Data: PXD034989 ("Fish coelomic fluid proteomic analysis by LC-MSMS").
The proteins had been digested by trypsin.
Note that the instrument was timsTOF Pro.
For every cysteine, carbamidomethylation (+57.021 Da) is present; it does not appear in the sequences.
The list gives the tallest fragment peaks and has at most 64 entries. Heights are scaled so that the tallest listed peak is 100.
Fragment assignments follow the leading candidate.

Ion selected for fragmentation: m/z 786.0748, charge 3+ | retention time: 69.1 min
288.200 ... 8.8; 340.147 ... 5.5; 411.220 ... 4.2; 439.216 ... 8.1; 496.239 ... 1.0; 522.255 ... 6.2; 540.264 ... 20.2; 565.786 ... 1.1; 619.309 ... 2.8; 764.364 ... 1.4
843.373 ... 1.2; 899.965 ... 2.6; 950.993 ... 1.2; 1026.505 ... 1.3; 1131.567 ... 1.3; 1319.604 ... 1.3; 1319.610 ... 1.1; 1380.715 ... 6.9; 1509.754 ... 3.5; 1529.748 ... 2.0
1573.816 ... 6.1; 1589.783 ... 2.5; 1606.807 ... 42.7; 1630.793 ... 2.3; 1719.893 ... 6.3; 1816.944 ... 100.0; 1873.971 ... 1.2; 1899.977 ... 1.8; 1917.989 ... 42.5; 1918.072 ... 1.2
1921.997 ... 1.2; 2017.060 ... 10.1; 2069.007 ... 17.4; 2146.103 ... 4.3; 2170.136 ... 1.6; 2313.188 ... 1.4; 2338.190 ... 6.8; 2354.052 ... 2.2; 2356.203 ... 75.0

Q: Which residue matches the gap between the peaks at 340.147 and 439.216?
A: Spacing 99.069 -> valine (V), residue mass 99.068.

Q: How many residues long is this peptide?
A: Number of residues: 20.

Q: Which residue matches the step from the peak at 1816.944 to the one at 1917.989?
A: gap=101.045; residue=threonine (T); residue mass=101.048

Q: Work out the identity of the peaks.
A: 288.200 -> y2+; 340.147 -> b3+; 411.220 -> a4+; 439.216 -> b4+; 522.255 -> b5-H2O+; 540.264 -> b5+; 565.786 -> y9++; 619.309 -> b6-H2O+; 899.965 -> y15-H2O++; 950.993 -> y16-NH3++; 1380.715 -> y11+; 1509.754 -> y12+; 1589.783 -> y13-NH3+; 1606.807 -> y13+; 1719.893 -> y14+; 1816.944 -> y15+; 1899.977 -> y16-H2O+; 1917.989 -> y16+; 2017.060 -> y17+; 2069.007 -> b18+; 2146.103 -> y18+; 2356.203 -> precursor+

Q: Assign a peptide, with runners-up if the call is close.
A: (-17.03)-QVEVTPLPEHLTNCVRPDIR - almost certain, 99%

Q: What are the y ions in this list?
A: y2, y9, y11, y12, y13, y14, y15, y16, y17 and y18.

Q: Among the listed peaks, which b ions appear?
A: b3, b4, b5 and b18.

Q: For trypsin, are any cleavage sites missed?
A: Missed cleavages: none.